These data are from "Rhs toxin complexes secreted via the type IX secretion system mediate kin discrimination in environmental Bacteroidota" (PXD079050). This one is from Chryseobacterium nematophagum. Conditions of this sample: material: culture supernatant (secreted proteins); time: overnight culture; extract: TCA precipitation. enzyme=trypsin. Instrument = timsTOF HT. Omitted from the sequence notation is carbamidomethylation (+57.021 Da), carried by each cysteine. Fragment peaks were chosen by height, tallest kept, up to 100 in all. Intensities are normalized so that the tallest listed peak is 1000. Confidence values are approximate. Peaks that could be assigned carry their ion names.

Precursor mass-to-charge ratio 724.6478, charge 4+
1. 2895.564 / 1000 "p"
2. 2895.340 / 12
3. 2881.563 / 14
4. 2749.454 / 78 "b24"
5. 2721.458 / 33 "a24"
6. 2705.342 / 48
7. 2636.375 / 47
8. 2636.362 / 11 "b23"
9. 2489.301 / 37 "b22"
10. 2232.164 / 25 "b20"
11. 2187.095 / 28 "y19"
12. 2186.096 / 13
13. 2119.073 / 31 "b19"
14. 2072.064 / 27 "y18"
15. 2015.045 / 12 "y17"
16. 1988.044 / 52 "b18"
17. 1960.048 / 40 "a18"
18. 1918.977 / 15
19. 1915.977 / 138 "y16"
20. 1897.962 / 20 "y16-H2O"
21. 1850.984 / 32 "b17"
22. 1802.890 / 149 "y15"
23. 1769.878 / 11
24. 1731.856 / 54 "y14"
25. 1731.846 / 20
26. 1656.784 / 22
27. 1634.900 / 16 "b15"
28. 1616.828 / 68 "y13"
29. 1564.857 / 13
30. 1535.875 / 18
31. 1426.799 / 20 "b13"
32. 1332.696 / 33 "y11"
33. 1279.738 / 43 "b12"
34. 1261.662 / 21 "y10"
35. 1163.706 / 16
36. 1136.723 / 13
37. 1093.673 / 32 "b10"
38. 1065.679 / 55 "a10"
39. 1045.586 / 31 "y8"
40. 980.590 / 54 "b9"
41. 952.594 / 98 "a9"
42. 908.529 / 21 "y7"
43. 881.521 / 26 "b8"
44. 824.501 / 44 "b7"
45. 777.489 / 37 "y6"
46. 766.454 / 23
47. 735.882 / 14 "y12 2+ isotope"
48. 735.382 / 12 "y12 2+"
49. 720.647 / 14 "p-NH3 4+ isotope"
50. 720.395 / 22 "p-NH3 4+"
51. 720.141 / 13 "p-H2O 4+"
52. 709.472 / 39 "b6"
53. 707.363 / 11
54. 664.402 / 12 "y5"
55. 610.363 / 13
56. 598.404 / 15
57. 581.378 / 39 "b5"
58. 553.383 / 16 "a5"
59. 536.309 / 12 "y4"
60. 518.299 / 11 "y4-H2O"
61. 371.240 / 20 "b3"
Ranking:
1) TIRPLKDGVIADFHASEHMIKEFIK, probability 0.99
PTMs: none | Molecular formula: C132H211N35O36S | Monoisotopic mass: 2894.5477 Da | Share of listed intensity explained: 89% | Cleavages seen: 20 of 24 | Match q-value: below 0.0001 | Observed mass: 2894.562 Da | Order not fixed by the main ion series: T1-R3, P4-L5, S16-E17